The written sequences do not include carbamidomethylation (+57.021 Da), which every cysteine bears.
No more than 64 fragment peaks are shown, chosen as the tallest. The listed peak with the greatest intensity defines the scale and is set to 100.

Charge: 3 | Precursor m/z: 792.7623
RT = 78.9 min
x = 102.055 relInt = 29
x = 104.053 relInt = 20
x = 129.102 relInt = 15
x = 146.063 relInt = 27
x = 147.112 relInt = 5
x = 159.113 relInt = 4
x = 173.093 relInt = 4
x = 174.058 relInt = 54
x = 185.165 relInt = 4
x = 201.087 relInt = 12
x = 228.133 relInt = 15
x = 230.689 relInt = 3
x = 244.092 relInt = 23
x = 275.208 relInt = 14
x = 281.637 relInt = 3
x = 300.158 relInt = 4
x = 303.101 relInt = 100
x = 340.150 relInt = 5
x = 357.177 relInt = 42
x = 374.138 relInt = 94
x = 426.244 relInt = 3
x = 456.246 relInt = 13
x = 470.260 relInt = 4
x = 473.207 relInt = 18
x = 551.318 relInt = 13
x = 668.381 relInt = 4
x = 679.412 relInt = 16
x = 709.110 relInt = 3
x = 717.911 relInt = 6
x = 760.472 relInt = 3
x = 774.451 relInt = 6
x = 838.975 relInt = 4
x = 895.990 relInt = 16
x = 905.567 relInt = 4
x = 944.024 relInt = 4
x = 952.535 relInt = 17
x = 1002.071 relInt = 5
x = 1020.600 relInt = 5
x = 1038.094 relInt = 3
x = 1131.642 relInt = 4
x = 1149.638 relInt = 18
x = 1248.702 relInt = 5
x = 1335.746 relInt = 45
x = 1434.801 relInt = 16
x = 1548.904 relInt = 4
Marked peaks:
147.112,y1 +K
275.208,y2 +K
551.318,y4 +FE
679.412,y5 +K
905.567,y7 +LL
1020.600,y8 +D
1149.638,y9 +E
1248.702,y10 +V
1335.746,y11 +S
668.381,y11^2
1434.801,y12 +V
717.911,y12^2
774.451,y13^2 +L
838.975,y14^2 +E
895.990,y15^2 +N
952.535,y16^2 +L
1002.071,y17^2 +V
174.058,b1 +[Acetyl]-M
303.101,b2 +E
374.138,b3 +A
473.207,b4 +V
129.102,y1-H2O
1131.642,y9-H2O
944.024,y16-NH3^2
146.063,a1
173.093,int. EA-CO
201.087,int. EA
228.133,int. LN
244.092,int. NE
357.177,int. LNE
456.246,int. VLNE
470.260,int. LNEL
102.055,immonium E
104.053,immonium M
Top candidate: [Acetyl]-MEAVLNELVSVEDLLKFEKK 99%
Modified residues: acetylation on the N-terminus
Theoretical neutral mass: 2375.2658 Da
Share of listed intensity explained: 95%
Bond coverage: 17 of 19
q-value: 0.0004
Observed mass: 2375.265 Da
Order not fixed by the main ion series: F17-E18

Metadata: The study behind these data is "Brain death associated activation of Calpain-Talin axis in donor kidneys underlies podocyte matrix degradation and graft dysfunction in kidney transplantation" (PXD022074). Origin (species): Homo sapiens. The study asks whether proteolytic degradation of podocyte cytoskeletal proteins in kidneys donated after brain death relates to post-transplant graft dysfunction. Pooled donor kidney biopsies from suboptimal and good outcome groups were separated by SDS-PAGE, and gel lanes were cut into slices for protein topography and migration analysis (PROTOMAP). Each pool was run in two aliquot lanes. Experimental condition: run type: fraction series; material: kidney cortex biopsy, pooled; fraction: gel slice 22. Proteins were cut into peptides with trypsin. The instrument used was Q Exactive HF.